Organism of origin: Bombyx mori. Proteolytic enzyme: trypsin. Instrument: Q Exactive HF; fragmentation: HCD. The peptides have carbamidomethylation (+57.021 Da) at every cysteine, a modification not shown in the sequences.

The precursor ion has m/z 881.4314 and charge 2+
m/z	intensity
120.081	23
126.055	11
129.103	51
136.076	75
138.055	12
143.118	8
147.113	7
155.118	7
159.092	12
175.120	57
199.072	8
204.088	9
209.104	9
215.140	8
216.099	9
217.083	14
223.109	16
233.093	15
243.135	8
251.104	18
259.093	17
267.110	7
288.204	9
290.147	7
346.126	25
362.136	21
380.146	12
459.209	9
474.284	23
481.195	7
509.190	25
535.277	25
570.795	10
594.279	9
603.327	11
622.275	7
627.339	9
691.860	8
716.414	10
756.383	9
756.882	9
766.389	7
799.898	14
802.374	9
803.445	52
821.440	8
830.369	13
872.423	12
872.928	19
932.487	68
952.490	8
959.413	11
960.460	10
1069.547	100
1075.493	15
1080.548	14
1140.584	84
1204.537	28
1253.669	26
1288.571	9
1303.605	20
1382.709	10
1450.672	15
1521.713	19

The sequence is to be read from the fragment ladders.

The neutral mass of the precursor (m/z 881.4314, 2+) is 1760.848 Da.

y series, C-terminal end first, starting from the mass of water plus a proton (19.018):
y1 175.120: +156.102 = R
y2 288.204: +113.084 = L/I
y3 474.284: +186.080 = W
y4 603.327: +129.043 = E
y5 716.414: +113.087 = L/I
y6 803.445: +87.031 = S
y7 932.487: +129.042 = E
y8 1069.547: +137.060 = H
y9 1140.584: +71.037 = A
y10 1253.669: +113.085 = L/I
y11 1382.709: +129.040 = E
Difference between MH+ and the last y ion: 379.15 = unidentified residues

b fragments, read from the N-terminus, starting with one proton (1.007):
b2 251.104: +250.097 = possibly S + Y (order not shown)
b3 380.146: +129.042 = E
b4 509.190: +129.044 = E
b5 622.275: +113.085 = L/I
b7 830.369: +208.094 = possibly A + H (order not shown)
b8 959.413: +129.044 = E
b(n) 1288.571: +329.158 = unidentified residues
The gap from the last b ion to the whole peptide (MH+, less water) is 455.27, which corresponds to unidentified residues

Combined: {250.097}EELAHESLEWLR. These steps give only the mass of each gap. Leu and Ile weigh the same, so both are written L.

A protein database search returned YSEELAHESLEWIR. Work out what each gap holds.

- YS: calculated 250.095, observed 250.097
Total: 1760.837 Da calculated, 1760.848 Da from the precursor.

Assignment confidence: 99%
Annotation: y8 = 1069.547 | y9 = 1140.584 | immonium Y = 136.076 | y7 = 932.487 | y1 = 175.120 | y6 = 803.445 | y10 = 1253.669 | y8^2 = 535.277 | b4 = 509.190 | internal SEE = 346.126 | y3 = 474.284 | b3-H2O = 362.136 | prec-H2O^2 M+1 = 872.928 | b2 = 251.104 | internal EE = 259.093 | a2 = 223.109 | b2-H2O = 233.093 | internal SE = 217.083 | y13^2 = 799.898 | b7 = 830.369 | prec-H2O^2 = 872.423 | b3 = 380.146 | immonium W = 159.092 | y4 = 603.327 | b8 = 959.413 | y9^2 = 570.795 | y5 = 716.414 | y11 = 1382.709 | internal SEEL = 459.209 | y2 = 288.204 | y12^2 M+1 = 756.882 | a7 = 802.374 | internal AH = 209.104 | y12^2 = 756.383 | y10^2 = 627.339 | b11 = 1288.571 | a5 = 594.279 | internal SE-H2O = 199.072 | internal EL = 243.135 | y11^2 = 691.860 | internal EL-CO = 215.140 | a4 = 481.195 | b5 = 622.275 | internal HE = 267.110
Probable co-eluting peptide: KLAFVEDELEVAEDR (2+, m/z 881.95): y2 = 290.147 | y9 = 1075.493 | y10 = 1204.537 | y11 = 1303.605 | y12 = 1450.672 | y13 = 1521.713